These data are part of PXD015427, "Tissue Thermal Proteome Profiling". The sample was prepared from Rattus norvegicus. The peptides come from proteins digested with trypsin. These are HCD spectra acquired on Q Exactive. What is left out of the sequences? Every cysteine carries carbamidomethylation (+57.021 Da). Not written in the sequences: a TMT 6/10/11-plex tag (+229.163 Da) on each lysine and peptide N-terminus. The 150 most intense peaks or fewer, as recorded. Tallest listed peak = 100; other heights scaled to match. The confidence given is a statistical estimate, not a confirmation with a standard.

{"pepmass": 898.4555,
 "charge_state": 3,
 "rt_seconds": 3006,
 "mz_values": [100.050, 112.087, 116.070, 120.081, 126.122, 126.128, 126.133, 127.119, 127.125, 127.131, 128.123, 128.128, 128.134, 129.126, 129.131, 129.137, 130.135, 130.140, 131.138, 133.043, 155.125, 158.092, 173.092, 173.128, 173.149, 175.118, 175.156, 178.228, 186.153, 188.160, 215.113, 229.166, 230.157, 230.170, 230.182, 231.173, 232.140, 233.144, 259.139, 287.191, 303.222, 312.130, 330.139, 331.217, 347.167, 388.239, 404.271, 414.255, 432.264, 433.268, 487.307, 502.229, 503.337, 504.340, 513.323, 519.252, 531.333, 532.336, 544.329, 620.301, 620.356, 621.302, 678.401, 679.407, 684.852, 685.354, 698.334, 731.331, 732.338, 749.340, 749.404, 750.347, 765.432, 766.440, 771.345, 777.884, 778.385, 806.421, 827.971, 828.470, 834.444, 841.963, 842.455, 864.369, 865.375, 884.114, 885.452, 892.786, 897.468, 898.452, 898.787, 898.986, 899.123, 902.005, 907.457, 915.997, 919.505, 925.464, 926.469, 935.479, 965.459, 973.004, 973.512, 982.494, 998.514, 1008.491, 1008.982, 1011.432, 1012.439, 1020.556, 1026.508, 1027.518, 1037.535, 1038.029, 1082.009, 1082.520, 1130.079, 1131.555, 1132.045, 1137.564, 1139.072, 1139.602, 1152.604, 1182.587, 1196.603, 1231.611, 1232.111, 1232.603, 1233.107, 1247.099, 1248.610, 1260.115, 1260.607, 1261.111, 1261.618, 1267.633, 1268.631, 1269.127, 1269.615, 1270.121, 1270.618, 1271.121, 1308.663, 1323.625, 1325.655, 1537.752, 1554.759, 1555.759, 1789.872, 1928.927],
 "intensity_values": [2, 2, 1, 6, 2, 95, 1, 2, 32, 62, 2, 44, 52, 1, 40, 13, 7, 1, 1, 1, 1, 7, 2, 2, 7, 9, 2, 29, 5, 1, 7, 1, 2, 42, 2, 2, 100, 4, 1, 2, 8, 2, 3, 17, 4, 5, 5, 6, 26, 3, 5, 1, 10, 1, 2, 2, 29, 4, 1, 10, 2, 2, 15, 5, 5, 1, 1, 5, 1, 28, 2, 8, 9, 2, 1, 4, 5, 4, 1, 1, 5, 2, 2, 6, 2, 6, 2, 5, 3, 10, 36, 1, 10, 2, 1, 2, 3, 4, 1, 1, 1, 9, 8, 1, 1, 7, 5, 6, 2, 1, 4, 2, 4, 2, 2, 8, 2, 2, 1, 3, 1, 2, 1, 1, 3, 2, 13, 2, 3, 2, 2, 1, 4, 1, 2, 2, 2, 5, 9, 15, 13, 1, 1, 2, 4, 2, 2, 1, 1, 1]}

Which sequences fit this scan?
TTVFSCTLGEKFDETTADGR
Certainty: 99%
Could also be: -

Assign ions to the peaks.
R-NH3 immonium 112.087
F immonium 120.081
reporter ion 126.122
reporter ion 126.128
reporter ion 126.133
reporter ion 127.119
reporter ion 127.125
reporter ion 127.131
reporter ion 128.123
reporter ion 128.128
reporter ion 128.134
reporter ion 129.126
reporter ion 129.131
reporter ion 129.137
reporter ion 130.135
reporter ion 130.140
reporter ion 131.138
C(cam) immonium 133.043
y1-NH3 158.092
internal-TA 173.092
y1 175.118
y2-NH3 215.113
tag ion 230.170
tag ion M+1 231.173
y2 232.140
y2 M+1 233.144
a1 303.222
y3-NH3 330.139
b1 331.217
y3 347.167
a2 404.271
b2-H2O 414.255
b2 432.264
b2 M+1 433.268
internal-EK 487.307
y5-NH3 502.229
a3 503.337
a3 M+1 504.340
b3-H2O 513.323
y5 519.252
b3 531.333
b3 M+1 532.336
internal-GEK 544.329
y6 620.301
internal-KFD 620.356
y6 M+1 621.302
b4 678.401
b4 M+1 679.407
y10^2 684.852
y10^2 M+1 685.354
y7-H2O 731.331
y7-H2O M+1 732.338
y7 749.340
internal-EKFD 749.404
y7 M+1 750.347
b5 765.432
b5 M+1 766.440
y12^2 777.884
y12^2 M+1 778.385
b11^2 841.963
y8 864.369
y8 M+1 865.375
precursor-NH3^3 892.786
a6 897.468
precursor^3 898.452
b6-H2O 907.457
b6 925.464
b6 M+1 926.469
b13^2 973.004
b13^2 M+1 973.512
a7 998.514
y16^2 1008.491
y9 1011.432
y9 M+1 1012.439
b7 1026.508
b7 M+1 1027.518
b14^2 1037.535
b14^2 M+1 1038.029
y17^2 1082.009
b16-NH3^2 1130.079
y18^2 1131.555
b8 1139.602
b9 1196.603
b18^2 1231.611
b19^2 1260.115
b10 1325.655
y12-NH3 1537.752
y12 1554.759
y12 M+1 1555.759
y15 1928.927